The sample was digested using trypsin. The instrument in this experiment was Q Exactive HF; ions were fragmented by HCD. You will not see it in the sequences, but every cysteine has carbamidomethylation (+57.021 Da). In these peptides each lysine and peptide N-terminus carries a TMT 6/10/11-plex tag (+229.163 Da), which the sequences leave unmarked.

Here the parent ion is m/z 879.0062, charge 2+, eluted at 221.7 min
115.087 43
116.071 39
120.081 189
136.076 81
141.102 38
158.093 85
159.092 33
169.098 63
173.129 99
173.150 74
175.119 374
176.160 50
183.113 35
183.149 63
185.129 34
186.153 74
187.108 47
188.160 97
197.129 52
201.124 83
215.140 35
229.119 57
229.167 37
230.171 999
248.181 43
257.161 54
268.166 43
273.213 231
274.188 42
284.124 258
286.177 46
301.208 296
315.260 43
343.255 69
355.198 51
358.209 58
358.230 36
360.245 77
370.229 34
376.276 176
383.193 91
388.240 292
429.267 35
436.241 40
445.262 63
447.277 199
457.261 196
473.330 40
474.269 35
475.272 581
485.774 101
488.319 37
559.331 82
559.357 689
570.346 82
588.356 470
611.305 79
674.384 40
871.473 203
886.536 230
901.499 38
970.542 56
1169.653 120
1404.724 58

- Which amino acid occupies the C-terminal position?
  R = arginine.

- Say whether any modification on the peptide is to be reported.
  Modifications to report: none.

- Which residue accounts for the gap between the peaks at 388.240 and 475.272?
  gap=87.032; residue=serine (S); residue mass=87.032

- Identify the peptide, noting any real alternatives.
  ASSLPADVLDALTVR
How sure: very strong, 99%
Other contenders: none close

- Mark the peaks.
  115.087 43 ?
116.071 39 ?
120.081 189 ?
136.076 81 ?
141.102 38 int PA-28
158.093 85 y1-17
159.092 33 ?
169.098 63 int PA
173.129 99 int SL-28
173.150 74 ?
175.119 374 y1
176.160 50 ?
183.113 35 int SL-18
183.149 63 ?
185.129 34 int AL
186.153 74 ?
187.108 47 ?
188.160 97 ?
197.129 52 int LT-18
201.124 83 int SL
215.140 35 int LT
229.119 57 int LD
229.167 37 ?
230.171 999 intact tag
248.181 43 ?
257.161 54 y2-17
268.166 43 int ALT-18
273.213 231 a1
274.188 42 y2
284.124 258 int PAD
286.177 46 int ALT
301.208 296 b1
315.260 43 ?
343.255 69 ?
355.198 51 ?
358.209 58 y3-17
358.230 36 ?
360.245 77 a2
370.229 34 b2-18
376.276 176 ?
383.193 91 int PADV
388.240 292 b2
429.267 35 ?
436.241 40 ?
445.262 63 ?
447.277 199 a3
457.261 196 b3-18
473.330 40 ?
474.269 35 ?
475.272 581 b3
485.774 101 ?
488.319 37 y4
559.331 82 ?
559.357 689 y5
570.346 82 b4-18
588.356 470 b4
611.305 79 int PADVLD
674.384 40 y6
871.473 203 b7
886.536 230 y8
901.499 38 ?
970.542 56 b8
1169.653 120 y11
1404.724 58 ?

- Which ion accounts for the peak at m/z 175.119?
  The peak at m/z 175.119 belongs to y1, i.e. the last residue (R), charge 1+.